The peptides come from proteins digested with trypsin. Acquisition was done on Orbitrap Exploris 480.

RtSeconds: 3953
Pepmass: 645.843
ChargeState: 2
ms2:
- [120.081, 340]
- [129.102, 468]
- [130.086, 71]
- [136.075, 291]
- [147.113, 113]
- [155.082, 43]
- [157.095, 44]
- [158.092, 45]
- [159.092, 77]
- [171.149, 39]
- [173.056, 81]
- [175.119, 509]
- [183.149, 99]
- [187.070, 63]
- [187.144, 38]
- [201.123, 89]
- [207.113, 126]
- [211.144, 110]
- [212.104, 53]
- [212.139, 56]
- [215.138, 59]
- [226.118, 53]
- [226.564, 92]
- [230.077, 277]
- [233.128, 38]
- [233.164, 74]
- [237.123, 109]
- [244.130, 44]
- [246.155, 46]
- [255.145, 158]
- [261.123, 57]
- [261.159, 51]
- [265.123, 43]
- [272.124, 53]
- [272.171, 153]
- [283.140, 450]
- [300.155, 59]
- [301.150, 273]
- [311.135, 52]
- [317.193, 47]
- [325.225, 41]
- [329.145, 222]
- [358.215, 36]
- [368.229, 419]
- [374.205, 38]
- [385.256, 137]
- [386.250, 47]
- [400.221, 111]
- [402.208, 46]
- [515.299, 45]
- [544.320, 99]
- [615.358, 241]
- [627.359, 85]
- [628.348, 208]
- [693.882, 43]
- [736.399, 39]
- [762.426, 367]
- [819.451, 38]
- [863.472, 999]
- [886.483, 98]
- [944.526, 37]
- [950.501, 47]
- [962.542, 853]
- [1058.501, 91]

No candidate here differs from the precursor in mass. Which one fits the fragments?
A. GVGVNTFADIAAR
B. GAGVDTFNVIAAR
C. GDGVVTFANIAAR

GDGVVTFANIAAR, labeled C.

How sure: near certain, 99%
What each peak is: {"imm. F": 120.081, "y1-NH3": 158.092, "b2": 173.056, "y1": 175.119, "internal VT": 201.123, "b3": 230.077, "y2": 246.155, "internal DGV": 272.124, "a4": 301.150, "b4-H2O": 311.135, "y3": 317.193, "b4": 329.145, "y5": 544.320, "y6": 615.358, "y7": 762.426, "y8": 863.472, "y9-H2O": 944.526, "y9": 962.542}